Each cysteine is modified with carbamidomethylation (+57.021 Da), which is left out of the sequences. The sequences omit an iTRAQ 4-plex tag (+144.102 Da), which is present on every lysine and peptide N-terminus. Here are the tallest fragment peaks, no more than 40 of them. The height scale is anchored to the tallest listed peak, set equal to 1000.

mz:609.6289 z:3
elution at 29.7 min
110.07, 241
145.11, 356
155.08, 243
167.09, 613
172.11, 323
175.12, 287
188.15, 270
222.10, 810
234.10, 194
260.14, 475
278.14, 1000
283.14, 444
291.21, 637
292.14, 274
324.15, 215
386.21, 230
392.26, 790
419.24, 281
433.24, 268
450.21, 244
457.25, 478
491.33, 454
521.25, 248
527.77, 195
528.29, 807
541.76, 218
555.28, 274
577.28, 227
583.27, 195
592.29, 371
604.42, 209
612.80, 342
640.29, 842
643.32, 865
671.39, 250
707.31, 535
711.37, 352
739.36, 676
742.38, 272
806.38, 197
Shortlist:
#1 DWHGVPGQVDAAM(ox)AGR | very strong, 99%
Modifications: oxidation on M13 | Monoisotopic mass: 1825.8652 Da | Share of listed intensity explained: 53% | Bonds covered: 10 of 15 | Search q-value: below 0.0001 | Taxon: Homo sapiens | Neutral mass: 1825.865 Da | Order not shown by the fragments: W2-H3, P6-Q8, M13-G15
Marked peaks:
175.12 → y1 +R
450.21 → y4 +M(ox)AG
521.25 → y5 +A
592.29 → y6 +A
707.31 → y7 +D
806.38 → y8 +V
260.14 → b1 +D
583.27 → b3 +WH
292.14 → b3^2
640.29 → b4 +G
739.36 → b5 +V
386.21 → y4-64
457.25 → y5-64
528.29 → y6-64
643.32 → y7-64
742.38 → y8-64
555.28 → a3
711.37 → a5
283.14 → PGQ internal
110.07 → imm(H)
145.11 → whole tag

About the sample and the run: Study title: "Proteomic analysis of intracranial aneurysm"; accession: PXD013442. Taxon: Homo sapiens. Experimental condition: material: brain vessel tissue; groups in itraq mix: control and three intracranial aneurysm subgroups (pooled). Proteins were subjected to digestion with trypsin. Instrument: LTQ Orbitrap (fragmentation by HCD).